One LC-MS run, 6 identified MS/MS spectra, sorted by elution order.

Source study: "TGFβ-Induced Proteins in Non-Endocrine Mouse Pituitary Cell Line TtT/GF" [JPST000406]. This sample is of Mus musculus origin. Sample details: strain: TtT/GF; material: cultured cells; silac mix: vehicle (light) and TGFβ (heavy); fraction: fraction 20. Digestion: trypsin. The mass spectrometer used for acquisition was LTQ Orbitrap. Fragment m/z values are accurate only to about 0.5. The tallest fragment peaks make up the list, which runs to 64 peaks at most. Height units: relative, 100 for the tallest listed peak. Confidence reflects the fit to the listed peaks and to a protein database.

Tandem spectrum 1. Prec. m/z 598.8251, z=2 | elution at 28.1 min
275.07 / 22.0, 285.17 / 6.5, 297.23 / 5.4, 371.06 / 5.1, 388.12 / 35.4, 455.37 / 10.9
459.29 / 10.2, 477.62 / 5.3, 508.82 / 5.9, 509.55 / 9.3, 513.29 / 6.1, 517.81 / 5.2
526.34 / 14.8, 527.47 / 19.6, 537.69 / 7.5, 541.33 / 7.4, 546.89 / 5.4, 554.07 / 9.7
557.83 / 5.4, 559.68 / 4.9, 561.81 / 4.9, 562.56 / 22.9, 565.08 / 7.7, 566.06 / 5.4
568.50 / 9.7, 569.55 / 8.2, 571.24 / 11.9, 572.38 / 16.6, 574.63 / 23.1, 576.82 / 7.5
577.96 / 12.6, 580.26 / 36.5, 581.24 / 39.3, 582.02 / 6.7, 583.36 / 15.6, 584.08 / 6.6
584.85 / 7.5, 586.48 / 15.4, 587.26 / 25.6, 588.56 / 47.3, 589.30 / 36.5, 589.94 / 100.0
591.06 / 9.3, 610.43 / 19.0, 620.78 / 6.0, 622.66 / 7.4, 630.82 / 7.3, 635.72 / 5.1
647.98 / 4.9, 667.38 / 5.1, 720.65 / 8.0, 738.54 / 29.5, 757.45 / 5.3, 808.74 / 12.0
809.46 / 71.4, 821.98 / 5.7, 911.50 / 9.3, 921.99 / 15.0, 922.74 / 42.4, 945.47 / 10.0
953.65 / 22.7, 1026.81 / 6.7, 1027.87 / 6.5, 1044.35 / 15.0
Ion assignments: 589.94 -> precursor-H2O 2+, 809.46 -> y8, 922.74 -> y9, 388.12 -> b3, 738.54 -> y7, 587.26 -> b5, 275.07 -> b2, 610.43 -> y6, 459.29 -> b4, 945.47 -> b9, 757.45 -> b7-H2O, 371.06 -> b3-NH3
Ranked matches:
  NC[Carbamidomethyl]IAQTSAVVK[Label:13C(6)] [99%]
Chemical formula: C43[13C]6H87N15O17S | Bonds covered: 5 of 10 | Source protein: Protein MIX23 (Mix23, Q8R3Q6) | Species: Mus musculus

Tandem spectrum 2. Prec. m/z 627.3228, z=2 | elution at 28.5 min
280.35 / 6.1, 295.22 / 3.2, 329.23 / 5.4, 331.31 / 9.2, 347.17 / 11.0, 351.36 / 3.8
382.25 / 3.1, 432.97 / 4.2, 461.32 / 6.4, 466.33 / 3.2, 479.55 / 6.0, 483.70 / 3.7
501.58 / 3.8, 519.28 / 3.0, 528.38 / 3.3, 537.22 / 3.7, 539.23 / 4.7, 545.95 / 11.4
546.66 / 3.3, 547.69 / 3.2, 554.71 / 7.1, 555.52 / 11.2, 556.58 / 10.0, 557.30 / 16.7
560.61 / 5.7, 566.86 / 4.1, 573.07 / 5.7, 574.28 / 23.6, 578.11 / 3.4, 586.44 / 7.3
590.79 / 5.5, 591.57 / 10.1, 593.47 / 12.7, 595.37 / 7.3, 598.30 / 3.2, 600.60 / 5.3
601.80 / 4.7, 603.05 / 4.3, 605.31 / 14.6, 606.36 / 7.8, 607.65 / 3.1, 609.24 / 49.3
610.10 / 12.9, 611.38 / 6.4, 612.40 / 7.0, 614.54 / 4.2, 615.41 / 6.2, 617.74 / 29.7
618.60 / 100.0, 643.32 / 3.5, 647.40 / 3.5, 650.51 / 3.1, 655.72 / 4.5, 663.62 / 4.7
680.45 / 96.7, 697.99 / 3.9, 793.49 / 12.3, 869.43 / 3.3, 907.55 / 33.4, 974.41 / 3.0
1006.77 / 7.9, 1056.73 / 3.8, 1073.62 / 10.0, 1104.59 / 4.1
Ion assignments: 618.60 -> precursor-H2O 2+, 680.45 -> y6, 907.55 -> y8, 574.28 -> b5, 557.30 -> b5-NH3, 593.47 -> y5, 793.49 -> y7, 347.17 -> b3, 1073.62 -> b10, 1006.77 -> y9, 280.35 -> y2, 329.23 -> b3-H2O, 351.36 -> y3, 643.32 -> b6-H2O, 974.41 -> b9
Ranked matches:
  C[Carbamidomethyl]SVNISNQAVR[Label:13C(6)] [99%]
Chemical formula: C43[13C]6H86N18O18S | Bonds covered: 8 of 10 | Source protein: PDZ and LIM domain protein 2 (Pdlim2, Q8R1G6) | Species: Mus musculus

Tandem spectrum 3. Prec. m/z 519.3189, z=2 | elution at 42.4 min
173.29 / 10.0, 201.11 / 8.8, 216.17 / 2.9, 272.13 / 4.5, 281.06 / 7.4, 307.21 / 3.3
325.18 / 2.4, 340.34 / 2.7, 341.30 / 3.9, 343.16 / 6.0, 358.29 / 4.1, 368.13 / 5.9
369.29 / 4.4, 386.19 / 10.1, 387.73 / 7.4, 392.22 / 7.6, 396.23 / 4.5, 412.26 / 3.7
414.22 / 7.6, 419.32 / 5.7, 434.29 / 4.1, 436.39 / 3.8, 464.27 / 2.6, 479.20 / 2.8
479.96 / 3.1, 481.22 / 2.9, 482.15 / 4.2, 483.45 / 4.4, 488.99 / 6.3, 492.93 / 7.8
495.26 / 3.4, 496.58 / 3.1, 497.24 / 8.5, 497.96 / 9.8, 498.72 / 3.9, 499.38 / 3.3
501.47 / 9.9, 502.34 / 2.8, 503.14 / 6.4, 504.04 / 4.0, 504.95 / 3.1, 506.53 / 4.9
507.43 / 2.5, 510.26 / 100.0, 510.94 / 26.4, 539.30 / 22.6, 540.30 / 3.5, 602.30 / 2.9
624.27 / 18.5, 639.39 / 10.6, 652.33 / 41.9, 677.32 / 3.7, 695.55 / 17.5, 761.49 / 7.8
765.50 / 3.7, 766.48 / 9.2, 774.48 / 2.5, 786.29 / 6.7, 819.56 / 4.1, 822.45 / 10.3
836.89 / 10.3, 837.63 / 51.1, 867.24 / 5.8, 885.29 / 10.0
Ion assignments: 510.26 -> precursor-H2O 2+, 837.63 -> y9, 624.27 -> y6, 695.55 -> y7, 386.19 -> a5, 885.29 -> b10, 173.29 -> a2, 766.48 -> y8, 201.11 -> b2, 497.24 -> b6-H2O, 414.22 -> b5, 786.29 -> b9, 343.16 -> b4, 272.13 -> b3, 396.23 -> b5-H2O, 819.56 -> y9-H2O, 436.39 -> y4, 677.32 -> y7-H2O, 602.30 -> b7, 325.18 -> b4-H2O
Ranked matches:
  SIAAATSALVK[Label:13C(6)] [99%]
Chemical formula: C39[13C]6H82N12O15 | Bonds covered: 7 of 10

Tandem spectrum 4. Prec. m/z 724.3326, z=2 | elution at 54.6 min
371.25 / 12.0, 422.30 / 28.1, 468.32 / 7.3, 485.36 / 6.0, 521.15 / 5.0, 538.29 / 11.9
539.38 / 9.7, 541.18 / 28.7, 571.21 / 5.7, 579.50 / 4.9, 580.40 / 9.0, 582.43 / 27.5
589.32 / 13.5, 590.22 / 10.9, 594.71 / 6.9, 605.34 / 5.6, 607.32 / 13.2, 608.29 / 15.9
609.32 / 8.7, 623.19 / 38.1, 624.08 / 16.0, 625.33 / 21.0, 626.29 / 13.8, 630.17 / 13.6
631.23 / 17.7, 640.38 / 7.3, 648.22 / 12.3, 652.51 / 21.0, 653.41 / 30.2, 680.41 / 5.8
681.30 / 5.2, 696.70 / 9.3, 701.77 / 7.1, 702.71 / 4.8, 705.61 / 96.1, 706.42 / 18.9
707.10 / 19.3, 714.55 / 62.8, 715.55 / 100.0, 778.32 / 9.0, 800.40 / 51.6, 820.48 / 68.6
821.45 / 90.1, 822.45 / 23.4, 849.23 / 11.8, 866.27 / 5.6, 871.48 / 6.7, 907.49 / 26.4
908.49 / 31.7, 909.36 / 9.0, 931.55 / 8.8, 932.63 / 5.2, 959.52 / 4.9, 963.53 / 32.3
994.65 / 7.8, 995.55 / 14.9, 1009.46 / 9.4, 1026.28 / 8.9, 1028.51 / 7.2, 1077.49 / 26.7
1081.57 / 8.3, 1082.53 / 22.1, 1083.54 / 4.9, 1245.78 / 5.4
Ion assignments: 715.55 -> precursor-H2O 2+, 800.40 -> y7, 963.53 -> y8, 653.41 -> y6, 422.30 -> y4, 582.43 -> y5, 1077.49 -> y9, 631.23 -> b5-NH3, 648.22 -> b5, 371.25 -> b3, 1009.46 -> b8-NH3, 778.32 -> b6-NH3, 468.32 -> b4-NH3, 485.36 -> b4
Ranked matches:
  C[Carbamidomethyl]PLNYFAC[Carbamidomethyl]PSGR[Label:13C(6)] [99%]
Chemical formula: C56[13C]6H92N18O18S2 | Bonds covered: 6 of 11 | Source protein: Prolow-density lipoprotein receptor-related protein 1 (Lrp1, Q91ZX7) | Species: Mus musculus

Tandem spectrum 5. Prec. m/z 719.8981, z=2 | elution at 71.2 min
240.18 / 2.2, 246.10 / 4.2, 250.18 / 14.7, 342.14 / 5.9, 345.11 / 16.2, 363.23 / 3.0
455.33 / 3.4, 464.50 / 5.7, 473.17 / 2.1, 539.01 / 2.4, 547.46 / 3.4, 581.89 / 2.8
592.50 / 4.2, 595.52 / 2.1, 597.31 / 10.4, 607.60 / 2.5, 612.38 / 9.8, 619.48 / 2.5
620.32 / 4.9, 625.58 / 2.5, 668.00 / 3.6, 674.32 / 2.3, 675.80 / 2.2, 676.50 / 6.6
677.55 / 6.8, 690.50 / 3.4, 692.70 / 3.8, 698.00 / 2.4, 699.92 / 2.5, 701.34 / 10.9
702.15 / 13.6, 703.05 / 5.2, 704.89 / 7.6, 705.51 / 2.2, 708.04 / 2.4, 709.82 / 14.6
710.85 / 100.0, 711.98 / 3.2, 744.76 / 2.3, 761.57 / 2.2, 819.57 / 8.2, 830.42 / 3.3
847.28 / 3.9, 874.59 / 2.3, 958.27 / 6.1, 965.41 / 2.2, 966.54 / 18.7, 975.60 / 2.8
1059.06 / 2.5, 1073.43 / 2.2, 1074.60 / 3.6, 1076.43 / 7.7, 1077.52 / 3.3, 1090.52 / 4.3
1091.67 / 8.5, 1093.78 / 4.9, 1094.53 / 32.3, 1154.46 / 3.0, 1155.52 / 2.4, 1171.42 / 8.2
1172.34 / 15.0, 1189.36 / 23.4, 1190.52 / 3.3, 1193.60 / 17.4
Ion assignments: 710.85 -> precursor-H2O 2+, 1094.53 -> y9, 1189.36 -> b10, 966.54 -> y8, 1193.60 -> y10, 345.11 -> b3, 1172.34 -> b10-NH3, 250.18 -> y2, 597.31 -> y10 2+, 819.57 -> y7, 1171.42 -> b10-H2O, 1076.43 -> b9, 620.32 -> b5, 246.10 -> b2, 847.28 -> b7, 830.42 -> b7-NH3, 1190.52 -> b10 isotope, 363.23 -> y3, 975.60 -> b8, 705.51 -> y6, 473.17 -> b4
Ranked matches:
  NMVQFNLQTLPK[Label:13C(6)] [99%]
Chemical formula: C58[13C]6H105N17O18S | Bonds covered: 9 of 11 | Source protein: Eukaryotic translation initiation factor 3 subunit D (Eif3d, O70194) | Species: Mus musculus

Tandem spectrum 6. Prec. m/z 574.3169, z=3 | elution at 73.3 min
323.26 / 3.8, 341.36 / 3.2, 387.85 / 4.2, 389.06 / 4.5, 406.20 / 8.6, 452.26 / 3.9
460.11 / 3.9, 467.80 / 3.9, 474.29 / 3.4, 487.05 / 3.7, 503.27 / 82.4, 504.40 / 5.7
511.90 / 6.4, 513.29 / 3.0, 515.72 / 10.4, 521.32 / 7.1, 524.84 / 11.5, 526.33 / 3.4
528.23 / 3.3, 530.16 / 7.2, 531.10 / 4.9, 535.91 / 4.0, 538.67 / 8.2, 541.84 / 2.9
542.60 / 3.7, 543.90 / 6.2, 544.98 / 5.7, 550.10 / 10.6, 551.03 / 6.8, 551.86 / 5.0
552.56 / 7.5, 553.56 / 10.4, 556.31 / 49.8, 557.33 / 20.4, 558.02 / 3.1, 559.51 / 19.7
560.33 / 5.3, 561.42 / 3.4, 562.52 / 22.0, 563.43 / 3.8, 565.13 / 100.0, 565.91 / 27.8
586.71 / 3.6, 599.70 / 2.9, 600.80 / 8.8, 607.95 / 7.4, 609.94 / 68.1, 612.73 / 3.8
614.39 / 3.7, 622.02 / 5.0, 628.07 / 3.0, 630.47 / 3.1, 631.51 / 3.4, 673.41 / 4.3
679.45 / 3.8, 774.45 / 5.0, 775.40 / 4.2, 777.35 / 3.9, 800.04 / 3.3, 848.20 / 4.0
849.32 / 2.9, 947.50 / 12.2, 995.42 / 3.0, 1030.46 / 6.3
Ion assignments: 565.13 -> b12-H2O 2+, 503.27 -> y5, 609.94 -> b13 2+, 556.31 -> y6-H2O, 557.33 -> y6-H2O isotope, 947.50 -> b10, 524.84 -> b11 2+, 515.72 -> b11-H2O 2+, 600.80 -> b13-H2O 2+, 406.20 -> y4, 504.40 -> y5 isotope, 774.45 -> y8, 673.41 -> y7, 777.35 -> b8
Ranked matches:
  SSGPTSLFAVTVAPPGAR[Label:13C(6)] [90%]
Chemical formula: C70[13C]6H123N21O24 | Bonds covered: 5 of 17 | Source protein: Heterogeneous nuclear ribonucleoprotein U (Hnrnpu, Q8VEK3) | Species: Mus musculus